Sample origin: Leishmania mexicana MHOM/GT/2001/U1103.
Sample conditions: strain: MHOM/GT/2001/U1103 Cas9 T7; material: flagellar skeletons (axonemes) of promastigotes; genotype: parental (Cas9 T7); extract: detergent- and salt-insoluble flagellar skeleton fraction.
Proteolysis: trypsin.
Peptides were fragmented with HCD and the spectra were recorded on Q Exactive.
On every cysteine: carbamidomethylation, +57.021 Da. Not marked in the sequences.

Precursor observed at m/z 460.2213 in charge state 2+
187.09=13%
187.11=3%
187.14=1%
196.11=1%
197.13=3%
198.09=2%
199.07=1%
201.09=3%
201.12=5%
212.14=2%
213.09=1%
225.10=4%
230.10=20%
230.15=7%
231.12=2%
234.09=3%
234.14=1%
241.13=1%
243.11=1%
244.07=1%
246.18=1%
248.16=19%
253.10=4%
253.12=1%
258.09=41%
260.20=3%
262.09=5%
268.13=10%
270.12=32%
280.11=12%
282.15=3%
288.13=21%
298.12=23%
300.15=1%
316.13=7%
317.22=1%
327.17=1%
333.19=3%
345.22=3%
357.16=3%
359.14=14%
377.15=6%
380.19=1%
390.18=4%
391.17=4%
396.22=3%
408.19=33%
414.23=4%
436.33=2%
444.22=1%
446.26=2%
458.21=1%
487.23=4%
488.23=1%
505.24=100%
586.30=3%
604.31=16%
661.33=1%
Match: EWVPCTK, 0.99
Modifications: only the fixed ones
Chemical formula: C41H62N10O12S
Theoretical neutral mass: 918.4269 Da
Precursor error: +1.2 ppm
Matched intensity: 71%
Bond coverage: 4 of 6
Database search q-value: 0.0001
Measured neutral mass: 918.428 Da
Order taken from the database: E1-W2, T6-K7
Matched peaks:
- internal VP, 197.13
- internal PC-28, 230.10
- y2-18, 230.15
- internal CT-28, 234.09
- internal CT-18, 244.07
- y2, 248.16
- y4^2, 253.12
- internal PC, 258.09
- internal CT, 262.09
- a2, 288.13
- b2-18, 298.12
- b2, 316.13
- internal VPC, 357.16
- internal PCT, 359.14
- y3-18, 390.18
- y3-17, 391.17
- y3, 408.19
- internal VPCT, 458.21
- y4-18, 487.23
- y4, 505.24
- y5-18, 586.30
- y5, 604.31